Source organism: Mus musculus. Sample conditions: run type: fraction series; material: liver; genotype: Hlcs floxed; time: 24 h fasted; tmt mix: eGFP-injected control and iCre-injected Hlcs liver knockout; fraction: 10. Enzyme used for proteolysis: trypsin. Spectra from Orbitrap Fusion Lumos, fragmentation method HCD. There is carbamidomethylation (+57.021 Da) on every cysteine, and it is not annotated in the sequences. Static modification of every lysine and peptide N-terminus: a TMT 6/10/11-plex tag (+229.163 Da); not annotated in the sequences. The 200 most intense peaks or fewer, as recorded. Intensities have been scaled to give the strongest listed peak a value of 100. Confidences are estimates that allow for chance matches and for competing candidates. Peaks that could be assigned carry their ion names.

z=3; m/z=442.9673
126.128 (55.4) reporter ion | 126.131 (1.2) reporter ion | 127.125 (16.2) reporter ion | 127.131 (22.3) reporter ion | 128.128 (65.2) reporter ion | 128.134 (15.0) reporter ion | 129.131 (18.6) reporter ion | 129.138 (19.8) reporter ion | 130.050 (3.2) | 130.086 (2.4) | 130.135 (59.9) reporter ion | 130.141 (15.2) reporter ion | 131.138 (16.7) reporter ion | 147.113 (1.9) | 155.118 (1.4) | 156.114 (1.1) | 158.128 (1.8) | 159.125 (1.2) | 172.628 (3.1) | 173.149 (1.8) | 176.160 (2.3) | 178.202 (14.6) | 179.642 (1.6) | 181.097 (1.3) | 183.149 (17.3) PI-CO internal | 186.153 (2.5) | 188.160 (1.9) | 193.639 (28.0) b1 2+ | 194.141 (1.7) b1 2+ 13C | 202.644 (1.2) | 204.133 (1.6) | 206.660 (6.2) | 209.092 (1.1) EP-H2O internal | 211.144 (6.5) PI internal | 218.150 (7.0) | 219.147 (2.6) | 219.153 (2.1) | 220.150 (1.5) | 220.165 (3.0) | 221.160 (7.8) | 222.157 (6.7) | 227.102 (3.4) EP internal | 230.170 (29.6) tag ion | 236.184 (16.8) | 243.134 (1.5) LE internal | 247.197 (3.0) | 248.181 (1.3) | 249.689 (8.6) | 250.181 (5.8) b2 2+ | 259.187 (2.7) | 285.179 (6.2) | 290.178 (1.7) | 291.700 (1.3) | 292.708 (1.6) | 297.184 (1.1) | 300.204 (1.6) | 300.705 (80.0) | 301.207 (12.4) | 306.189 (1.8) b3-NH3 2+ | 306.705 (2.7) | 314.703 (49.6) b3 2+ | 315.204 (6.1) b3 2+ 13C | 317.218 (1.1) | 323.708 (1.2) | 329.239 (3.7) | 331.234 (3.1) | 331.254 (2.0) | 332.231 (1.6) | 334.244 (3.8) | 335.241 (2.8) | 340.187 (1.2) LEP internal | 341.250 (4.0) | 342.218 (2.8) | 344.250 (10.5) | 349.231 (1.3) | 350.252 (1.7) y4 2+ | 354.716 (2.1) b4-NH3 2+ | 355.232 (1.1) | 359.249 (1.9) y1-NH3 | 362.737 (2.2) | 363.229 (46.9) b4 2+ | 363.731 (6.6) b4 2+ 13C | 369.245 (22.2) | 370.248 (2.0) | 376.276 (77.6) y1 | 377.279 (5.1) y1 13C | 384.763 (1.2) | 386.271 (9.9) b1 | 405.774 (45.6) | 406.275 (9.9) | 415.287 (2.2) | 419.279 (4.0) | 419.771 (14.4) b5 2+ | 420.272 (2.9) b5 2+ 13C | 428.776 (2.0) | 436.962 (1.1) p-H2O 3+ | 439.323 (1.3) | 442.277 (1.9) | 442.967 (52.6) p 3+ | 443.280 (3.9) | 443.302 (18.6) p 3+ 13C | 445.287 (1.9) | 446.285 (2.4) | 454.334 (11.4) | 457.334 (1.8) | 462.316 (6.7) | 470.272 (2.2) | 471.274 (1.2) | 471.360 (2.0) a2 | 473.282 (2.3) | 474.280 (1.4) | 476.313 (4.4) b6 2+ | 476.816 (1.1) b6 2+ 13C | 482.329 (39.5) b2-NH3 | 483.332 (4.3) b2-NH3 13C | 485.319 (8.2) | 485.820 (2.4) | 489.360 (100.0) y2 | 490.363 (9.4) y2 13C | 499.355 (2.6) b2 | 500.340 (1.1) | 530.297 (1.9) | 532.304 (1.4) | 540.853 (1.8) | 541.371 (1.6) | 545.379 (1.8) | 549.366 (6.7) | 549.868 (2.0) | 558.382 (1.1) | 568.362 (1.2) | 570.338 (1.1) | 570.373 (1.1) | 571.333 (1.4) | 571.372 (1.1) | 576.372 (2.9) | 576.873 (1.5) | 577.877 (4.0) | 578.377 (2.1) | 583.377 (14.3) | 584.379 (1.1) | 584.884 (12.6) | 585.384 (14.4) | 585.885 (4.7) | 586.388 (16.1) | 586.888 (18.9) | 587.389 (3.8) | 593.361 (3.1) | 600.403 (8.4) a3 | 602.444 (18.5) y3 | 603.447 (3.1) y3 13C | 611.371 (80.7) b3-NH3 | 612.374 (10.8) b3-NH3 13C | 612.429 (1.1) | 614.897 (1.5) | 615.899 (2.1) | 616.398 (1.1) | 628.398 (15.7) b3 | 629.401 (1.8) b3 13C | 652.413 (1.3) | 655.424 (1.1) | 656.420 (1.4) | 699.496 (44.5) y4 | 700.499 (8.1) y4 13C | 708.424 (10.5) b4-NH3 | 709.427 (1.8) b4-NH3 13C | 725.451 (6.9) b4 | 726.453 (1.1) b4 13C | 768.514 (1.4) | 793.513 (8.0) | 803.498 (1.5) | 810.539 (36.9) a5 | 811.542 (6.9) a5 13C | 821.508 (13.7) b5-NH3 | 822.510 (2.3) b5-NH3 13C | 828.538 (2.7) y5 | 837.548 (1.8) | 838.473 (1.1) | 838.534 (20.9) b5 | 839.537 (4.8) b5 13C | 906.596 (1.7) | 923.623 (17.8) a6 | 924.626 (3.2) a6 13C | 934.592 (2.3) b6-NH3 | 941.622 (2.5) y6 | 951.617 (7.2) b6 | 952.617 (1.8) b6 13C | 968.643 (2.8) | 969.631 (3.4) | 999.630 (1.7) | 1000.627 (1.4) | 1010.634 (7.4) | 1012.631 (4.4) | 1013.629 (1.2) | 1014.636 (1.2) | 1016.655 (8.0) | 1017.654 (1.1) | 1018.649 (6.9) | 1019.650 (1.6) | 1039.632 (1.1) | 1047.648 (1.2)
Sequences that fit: {"RLEPIIK": "confident"}
Mods: only the fixed ones
Molecular formula: C56[13C]8H113N13[15N]2O14
Calculated monoisotopic mass: 1325.8801 Da
Source protein: Aldehyde oxidase 3 (Aox3, G3X982)
Measured neutral mass: 1325.880 Da